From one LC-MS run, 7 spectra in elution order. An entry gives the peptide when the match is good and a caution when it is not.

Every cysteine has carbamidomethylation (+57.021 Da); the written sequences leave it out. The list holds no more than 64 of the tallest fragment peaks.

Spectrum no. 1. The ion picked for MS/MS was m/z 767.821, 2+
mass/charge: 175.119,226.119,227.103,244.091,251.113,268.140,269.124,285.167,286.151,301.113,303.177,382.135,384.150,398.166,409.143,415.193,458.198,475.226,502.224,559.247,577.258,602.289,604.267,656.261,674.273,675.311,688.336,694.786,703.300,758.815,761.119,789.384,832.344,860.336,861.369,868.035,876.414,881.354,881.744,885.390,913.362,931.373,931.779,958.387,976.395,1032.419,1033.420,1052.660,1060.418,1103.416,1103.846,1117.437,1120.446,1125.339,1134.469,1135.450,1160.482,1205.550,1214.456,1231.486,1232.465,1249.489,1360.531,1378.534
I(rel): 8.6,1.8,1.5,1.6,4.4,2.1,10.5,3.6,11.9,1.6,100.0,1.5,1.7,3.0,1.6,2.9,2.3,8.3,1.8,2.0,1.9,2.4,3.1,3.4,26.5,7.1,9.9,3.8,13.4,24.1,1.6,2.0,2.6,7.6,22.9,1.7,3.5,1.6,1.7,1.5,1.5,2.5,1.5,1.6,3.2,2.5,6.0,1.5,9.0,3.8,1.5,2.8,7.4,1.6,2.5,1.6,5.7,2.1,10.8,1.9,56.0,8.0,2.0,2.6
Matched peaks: [(175.119, "y1+"), (303.177, "y2+"), (475.226, "y4+"), (604.267, "y5+"), (675.311, "y6+"), (861.369, "y8+"), (976.395, "y9+"), (1033.420, "y10+"), (1120.446, "y11+"), (1249.489, "y12+"), (703.300, "y13++"), (286.151, "b2+"), (415.193, "b3+"), (502.224, "b4+"), (559.247, "b5+"), (674.273, "b6+"), (860.336, "b8+"), (931.373, "b9+"), (1060.418, "b10+"), (1117.437, "b11+"), (1232.465, "b12+"), (1360.531, "b13+"), (285.167, "y2-H2O+"), (458.198, "y4-NH3+"), (958.387, "y9-H2O+"), (1103.416, "y11-NH3+"), (1231.486, "y12-H2O+"), (694.786, "y13-NH3++"), (268.140, "b2-H2O+"), (269.124, "b2-NH3+"), (398.166, "b3-NH3+"), (656.261, "b6-H2O+"), (913.362, "b9-H2O+"), (1214.456, "b12-H2O+"), (832.344, "a8+"), (1032.419, "a10+"), (758.815, "parent-H2O++"), (244.091, "int(DQ)"), (301.113, "int(GDQ)")]
First choice: ERESGDGEAEGDQR [almost certain]
Precursor neutral mass: 1533.627 Da

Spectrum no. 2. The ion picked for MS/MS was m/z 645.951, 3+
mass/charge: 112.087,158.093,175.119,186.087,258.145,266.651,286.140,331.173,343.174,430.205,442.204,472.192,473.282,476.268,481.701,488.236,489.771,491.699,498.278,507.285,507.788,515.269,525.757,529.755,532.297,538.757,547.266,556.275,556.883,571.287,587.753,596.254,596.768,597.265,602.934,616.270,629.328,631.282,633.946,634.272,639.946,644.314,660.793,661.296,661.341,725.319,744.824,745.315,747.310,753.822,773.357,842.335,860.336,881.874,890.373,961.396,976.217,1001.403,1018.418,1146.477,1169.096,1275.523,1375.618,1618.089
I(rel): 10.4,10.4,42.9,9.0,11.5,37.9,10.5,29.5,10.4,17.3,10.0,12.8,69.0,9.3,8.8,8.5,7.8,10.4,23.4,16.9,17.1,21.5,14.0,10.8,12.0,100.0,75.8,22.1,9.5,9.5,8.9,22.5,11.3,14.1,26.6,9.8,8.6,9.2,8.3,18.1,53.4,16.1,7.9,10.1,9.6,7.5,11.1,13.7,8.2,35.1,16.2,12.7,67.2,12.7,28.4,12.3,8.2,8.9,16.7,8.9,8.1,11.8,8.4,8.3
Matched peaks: [(175.119, "y1+"), (532.297, "y5+"), (266.651, "y5++"), (661.341, "y6+"), (331.173, "y6++"), (488.236, "y9++"), (538.757, "y10++"), (660.793, "y12++"), (725.319, "y13++"), (753.822, "y14++"), (430.205, "b4+"), (616.270, "b6+"), (745.315, "b7+"), (860.336, "b8+"), (961.396, "b9+"), (1018.418, "b10+"), (1146.477, "b11+"), (1275.523, "b12+"), (158.093, "y1-NH3+"), (515.269, "y5-NH3+"), (644.314, "y6-NH3+"), (773.357, "y7-NH3+"), (529.755, "y10-H2O++"), (587.753, "y11-NH3++"), (744.824, "y14-H2O++"), (842.335, "b8-H2O+"), (472.192, "b9-H2O++"), (639.946, "parent-H2O+++"), (186.087, "int(GQ)"), (343.174, "int(RGE)"), (112.087, "immonium R-NH3"), (661.296, "y12++ 13C")]
First choice: EGSRGEEDTGQEEGGSRR [almost certain]
Precursor neutral mass: 1934.831 Da

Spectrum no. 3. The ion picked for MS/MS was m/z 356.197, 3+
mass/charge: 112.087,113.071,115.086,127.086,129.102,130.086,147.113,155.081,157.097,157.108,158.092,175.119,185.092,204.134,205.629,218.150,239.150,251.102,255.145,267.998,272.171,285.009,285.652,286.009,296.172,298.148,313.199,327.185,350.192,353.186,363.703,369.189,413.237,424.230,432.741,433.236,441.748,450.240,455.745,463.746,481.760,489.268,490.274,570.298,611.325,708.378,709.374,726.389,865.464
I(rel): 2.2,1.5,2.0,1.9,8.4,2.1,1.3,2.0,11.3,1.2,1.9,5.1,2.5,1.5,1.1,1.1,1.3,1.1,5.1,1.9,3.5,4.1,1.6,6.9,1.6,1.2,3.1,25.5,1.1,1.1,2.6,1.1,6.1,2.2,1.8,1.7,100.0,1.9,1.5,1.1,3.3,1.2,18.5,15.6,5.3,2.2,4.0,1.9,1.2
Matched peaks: [(175.119, "y1+"), (272.171, "y2+"), (570.298, "y5+"), (285.652, "y5++"), (363.703, "y6++"), (413.237, "y7++"), (441.748, "y8++"), (490.274, "y9++"), (327.185, "y9+++"), (185.092, "b2+"), (157.108, "y1-H2O+"), (158.092, "y1-NH3+"), (255.145, "y2-NH3+"), (369.189, "y3-NH3+"), (709.374, "y6-NH3+"), (865.464, "y8-NH3+"), (432.741, "y8-H2O++"), (433.236, "y8-NH3++"), (481.760, "y9-NH3++"), (157.097, "a2+"), (350.192, "parent-H2O+++"), (127.086, "int(PG-CO)"), (155.081, "int(PG)"), (313.199, "int(GVR)"), (112.087, "immonium R-NH3")]
First choice: SPGVRPSNPR [almost certain]
Precursor neutral mass: 1065.569 Da

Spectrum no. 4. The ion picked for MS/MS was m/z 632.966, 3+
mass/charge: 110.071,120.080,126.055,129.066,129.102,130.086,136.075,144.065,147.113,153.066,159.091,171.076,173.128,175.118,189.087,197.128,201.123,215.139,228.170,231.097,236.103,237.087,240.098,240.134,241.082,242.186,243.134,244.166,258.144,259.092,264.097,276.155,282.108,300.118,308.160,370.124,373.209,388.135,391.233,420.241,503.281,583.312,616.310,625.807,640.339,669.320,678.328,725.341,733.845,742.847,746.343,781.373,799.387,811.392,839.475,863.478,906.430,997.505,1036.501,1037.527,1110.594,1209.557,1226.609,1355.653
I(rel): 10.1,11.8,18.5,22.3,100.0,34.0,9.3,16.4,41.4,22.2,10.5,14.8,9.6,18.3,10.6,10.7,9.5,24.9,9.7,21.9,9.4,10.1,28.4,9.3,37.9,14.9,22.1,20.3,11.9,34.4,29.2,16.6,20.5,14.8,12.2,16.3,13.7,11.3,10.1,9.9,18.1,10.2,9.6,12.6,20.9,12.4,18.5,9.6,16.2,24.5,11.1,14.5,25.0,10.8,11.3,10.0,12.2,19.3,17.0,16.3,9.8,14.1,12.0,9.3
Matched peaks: [(147.113, "y1+"), (276.155, "y2+"), (503.281, "y4+"), (640.339, "y5+"), (839.475, "y7+"), (420.241, "y7++"), (1226.609, "y10+"), (1355.653, "y11+"), (678.328, "y11++"), (742.847, "y12++"), (799.387, "y13++"), (300.118, "b2+"), (129.102, "y1-H2O+"), (130.086, "y1-NH3+"), (258.144, "y2-H2O+"), (1209.557, "y10-NH3+"), (669.320, "y11-H2O++"), (733.845, "y12-H2O++"), (282.108, "b2-H2O+"), (144.065, "a1+"), (370.124, "int(EEE-H2O)"), (388.135, "int(EEE)"), (110.071, "immonium H")]
First choice: (+42.01)-EQLEEEEEAKHNLEK [almost certain]
Precursor neutral mass: 1895.876 Da

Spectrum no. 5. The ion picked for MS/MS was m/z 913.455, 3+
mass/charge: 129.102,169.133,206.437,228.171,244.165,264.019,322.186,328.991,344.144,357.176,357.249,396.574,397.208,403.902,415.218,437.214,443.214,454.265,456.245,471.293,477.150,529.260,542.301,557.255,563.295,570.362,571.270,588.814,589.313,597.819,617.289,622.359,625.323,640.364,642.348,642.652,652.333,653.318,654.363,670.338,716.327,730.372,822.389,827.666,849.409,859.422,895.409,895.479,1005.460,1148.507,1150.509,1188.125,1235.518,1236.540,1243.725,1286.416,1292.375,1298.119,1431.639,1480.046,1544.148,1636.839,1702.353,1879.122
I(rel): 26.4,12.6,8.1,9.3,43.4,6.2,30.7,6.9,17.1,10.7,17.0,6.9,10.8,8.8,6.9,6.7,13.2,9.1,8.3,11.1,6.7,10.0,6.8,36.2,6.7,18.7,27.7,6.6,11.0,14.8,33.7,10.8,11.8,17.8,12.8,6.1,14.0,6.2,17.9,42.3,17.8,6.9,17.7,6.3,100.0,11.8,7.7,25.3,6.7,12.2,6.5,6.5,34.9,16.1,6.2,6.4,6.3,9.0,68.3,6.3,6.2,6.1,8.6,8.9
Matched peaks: [(617.289, "y5+"), (730.372, "y6+"), (859.422, "y7+"), (1148.507, "y9+"), (1235.518, "y10+"), (1431.639, "y12+"), (716.327, "y12++"), (228.171, "b2+"), (597.819, "b10++"), (654.363, "b11++"), (357.176, "y6-NH3++"), (588.814, "b10-H2O++"), (589.313, "b10-NH3++"), (1243.725, "b11-CH4SO+"), (563.295, "int(PHSQI)")]
First choice: KVEM(+15.99)LKPHSQIPVSCEELPEESR [highly likely]
Precursor neutral mass: 2737.343 Da

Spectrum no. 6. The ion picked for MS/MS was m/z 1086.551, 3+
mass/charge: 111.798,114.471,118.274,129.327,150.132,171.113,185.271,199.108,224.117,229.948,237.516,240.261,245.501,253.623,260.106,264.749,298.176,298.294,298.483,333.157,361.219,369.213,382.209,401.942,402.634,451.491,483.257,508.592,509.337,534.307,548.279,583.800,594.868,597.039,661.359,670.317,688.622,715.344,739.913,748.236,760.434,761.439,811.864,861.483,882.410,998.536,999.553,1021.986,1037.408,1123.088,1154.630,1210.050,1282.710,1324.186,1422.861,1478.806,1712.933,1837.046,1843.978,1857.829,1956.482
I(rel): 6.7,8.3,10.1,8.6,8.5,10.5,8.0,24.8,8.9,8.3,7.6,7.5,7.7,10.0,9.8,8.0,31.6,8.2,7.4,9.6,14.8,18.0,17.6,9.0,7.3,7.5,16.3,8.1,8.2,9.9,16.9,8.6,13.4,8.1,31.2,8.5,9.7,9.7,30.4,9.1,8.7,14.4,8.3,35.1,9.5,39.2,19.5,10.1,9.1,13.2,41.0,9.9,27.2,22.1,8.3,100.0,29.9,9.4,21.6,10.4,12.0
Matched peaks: [(361.219, "y3+"), (661.359, "y6+"), (760.434, "y7+"), (861.483, "y8+"), (998.536, "y9+"), (1154.630, "y11+"), (1282.710, "y12+"), (1478.806, "y14+"), (739.913, "y14++"), (1712.933, "y16+"), (1843.978, "y17+"), (1123.088, "y21++"), (199.108, "b2+"), (298.176, "b3+"), (369.213, "b4+"), (483.257, "b5+"), (882.410, "b9-NH3+"), (171.113, "a2+"), (260.106, "int(QM)"), (382.209, "int(PVAN)"), (761.439, "y7+ 13C")]
First choice: TPVANQSSNLTATQMSFPVQGVHTVAQTVSR picked at isotope +1 [more likely than not]; TPVANQSSN(+0.98)LTATQMSFPVQGVHTVAQTVSR [less likely]
Deamidation and a 13C precursor both add about 1 Da.
Precursor neutral mass: 3256.631 Da (M+1 peak)

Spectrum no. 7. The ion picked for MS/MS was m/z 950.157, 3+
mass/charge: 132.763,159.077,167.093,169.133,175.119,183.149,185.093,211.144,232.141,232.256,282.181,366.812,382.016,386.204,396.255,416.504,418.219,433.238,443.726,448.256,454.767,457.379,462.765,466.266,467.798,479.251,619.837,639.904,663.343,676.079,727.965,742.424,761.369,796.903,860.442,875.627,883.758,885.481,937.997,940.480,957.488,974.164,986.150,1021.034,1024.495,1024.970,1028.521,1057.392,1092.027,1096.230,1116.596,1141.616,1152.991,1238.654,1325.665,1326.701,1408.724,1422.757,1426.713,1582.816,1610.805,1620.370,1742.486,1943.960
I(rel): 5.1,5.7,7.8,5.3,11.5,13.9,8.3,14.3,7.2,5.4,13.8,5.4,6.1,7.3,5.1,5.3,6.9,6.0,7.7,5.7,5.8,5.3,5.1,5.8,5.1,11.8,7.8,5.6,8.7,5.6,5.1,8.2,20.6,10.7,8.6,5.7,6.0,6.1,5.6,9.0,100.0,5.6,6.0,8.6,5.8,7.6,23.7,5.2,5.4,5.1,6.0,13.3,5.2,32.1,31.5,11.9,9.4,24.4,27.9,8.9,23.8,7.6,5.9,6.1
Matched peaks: [(175.119, "y1+"), (418.219, "y3+"), (761.369, "y6+"), (860.442, "y7+"), (957.488, "y8+"), (479.251, "y8++"), (1028.521, "y9+"), (1141.616, "y10+"), (1238.654, "y11+"), (619.837, "y11++"), (1422.757, "y13+"), (159.077, "b2+"), (386.204, "b4+"), (742.424, "b7+"), (1325.665, "b12+"), (663.343, "b12++"), (1426.713, "b13+"), (1610.805, "b15+"), (940.480, "y8-NH3+"), (1408.724, "b13-H2O+"), (796.903, "b15-H2O++"), (937.997, "b18-NH3++"), (1582.816, "a15+"), (183.149, "int(PL-CO)"), (185.093, "int(PS)"), (211.144, "int(PL)"), (282.181, "int(PLA)"), (466.266, "int(PSPLA)")]
First choice: TGVQSLRPLEEDTPSPLAPVSQQGWR [almost certain]
Precursor neutral mass: 2847.449 Da

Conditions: Material from Homo sapiens was analysed. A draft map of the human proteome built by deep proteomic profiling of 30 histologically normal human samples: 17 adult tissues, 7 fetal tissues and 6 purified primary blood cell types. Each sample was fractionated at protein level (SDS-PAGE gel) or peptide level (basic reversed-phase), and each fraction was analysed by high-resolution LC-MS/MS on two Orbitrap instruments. Proteolysis: trypsin. Precursors were fragmented using HCD.